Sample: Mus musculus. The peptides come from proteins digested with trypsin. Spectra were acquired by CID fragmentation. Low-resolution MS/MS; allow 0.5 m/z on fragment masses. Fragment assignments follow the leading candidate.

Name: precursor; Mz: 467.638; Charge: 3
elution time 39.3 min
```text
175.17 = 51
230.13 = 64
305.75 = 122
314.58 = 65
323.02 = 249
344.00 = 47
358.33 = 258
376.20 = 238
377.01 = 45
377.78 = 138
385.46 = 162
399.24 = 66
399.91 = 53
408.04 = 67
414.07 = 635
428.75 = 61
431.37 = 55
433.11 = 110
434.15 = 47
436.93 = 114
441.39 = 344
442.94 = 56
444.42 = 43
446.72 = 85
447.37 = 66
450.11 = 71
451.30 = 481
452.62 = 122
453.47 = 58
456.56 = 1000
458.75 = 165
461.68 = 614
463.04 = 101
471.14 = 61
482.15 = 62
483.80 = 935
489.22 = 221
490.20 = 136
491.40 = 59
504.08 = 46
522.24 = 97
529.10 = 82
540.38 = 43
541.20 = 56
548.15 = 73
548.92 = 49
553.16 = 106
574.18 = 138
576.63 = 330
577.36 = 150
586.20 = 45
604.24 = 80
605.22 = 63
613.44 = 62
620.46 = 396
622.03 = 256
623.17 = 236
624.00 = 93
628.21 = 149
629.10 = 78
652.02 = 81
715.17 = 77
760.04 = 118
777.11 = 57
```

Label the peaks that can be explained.
376.20: y(1) | 489.22: y(2) | 604.24: y(3) | 399.24: b(5) 2+ | 456.56: b(6) 2+ | 461.68: precursor-H2O 3+ | 377.01: y(1) 13C

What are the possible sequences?
[TMT6plex]-RLAVQDLK[TMT6plex]
Estimated confidence: 85%
Lower-ranked matches: anything else (15%)

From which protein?
Integrator complex subunit 7 (Ints7, Q7TQK1), residues 270 to 277.

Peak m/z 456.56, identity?
At m/z 456.56 the ion is b(6) 2+, which denotes the first 6 residues (RLAVQD), charge 2+.

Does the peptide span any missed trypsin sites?
Cleavage was missed after R1, for a total of 1.